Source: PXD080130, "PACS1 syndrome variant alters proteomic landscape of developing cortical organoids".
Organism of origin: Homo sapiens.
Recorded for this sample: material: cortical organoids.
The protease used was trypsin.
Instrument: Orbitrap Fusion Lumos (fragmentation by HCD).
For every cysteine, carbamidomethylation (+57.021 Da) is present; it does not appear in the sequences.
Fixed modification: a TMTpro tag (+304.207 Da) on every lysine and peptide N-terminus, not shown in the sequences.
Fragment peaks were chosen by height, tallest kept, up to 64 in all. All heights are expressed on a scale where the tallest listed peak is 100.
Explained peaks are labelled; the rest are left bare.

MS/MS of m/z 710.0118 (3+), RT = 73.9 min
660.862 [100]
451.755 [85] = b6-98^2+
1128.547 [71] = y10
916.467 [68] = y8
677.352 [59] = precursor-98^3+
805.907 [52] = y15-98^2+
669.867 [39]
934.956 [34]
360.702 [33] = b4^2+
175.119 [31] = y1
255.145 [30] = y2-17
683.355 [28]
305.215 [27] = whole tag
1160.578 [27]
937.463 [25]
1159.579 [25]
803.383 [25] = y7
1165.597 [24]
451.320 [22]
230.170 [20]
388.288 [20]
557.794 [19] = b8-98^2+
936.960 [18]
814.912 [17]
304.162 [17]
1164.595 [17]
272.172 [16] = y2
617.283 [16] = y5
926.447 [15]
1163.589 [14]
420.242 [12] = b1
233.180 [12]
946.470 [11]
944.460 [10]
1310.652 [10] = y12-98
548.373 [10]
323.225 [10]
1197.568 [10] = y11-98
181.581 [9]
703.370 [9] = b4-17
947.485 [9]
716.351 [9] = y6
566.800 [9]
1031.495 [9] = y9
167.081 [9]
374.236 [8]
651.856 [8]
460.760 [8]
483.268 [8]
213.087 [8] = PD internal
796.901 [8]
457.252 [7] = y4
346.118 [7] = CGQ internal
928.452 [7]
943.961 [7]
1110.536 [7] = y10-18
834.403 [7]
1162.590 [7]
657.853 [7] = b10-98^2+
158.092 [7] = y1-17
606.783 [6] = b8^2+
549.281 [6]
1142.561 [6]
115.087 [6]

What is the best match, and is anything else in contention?
DSGRLS(ph)PDLSVCGQPR (0.99)

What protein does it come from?
Serine/threonine-protein kinase haspin (HASPIN, Q8TF76), residues 142 to 157.